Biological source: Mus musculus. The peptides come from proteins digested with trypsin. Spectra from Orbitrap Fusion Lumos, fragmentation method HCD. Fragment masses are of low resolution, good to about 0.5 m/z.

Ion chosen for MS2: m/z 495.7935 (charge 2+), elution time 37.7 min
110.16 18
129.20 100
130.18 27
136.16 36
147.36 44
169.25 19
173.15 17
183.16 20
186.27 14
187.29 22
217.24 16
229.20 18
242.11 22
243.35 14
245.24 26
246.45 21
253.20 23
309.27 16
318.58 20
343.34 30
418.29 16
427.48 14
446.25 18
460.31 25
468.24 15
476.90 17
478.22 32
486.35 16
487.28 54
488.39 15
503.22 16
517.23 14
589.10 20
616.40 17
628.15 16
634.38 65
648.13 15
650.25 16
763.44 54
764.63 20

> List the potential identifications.
1. KVLFC[Carbamidomethyl]PVK (firm)

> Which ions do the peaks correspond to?
y1+ 147.36
y3+ 343.34
y4+ 503.22
y6+ 763.44
y1-H2O+ 129.20
y2-NH3+ 229.20
prec-H2O++ 487.28
y6+ M+1 764.63

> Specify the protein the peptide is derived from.
SUMO-activating enzyme subunit 1 (Sae1, Q9R1T2), residues 214 to 221.

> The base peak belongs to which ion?
m/z 129.20, ion y1-H2O+, the last residue (K), charge 1+ after loss of water.

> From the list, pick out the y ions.
y1, y3, y4 and y6.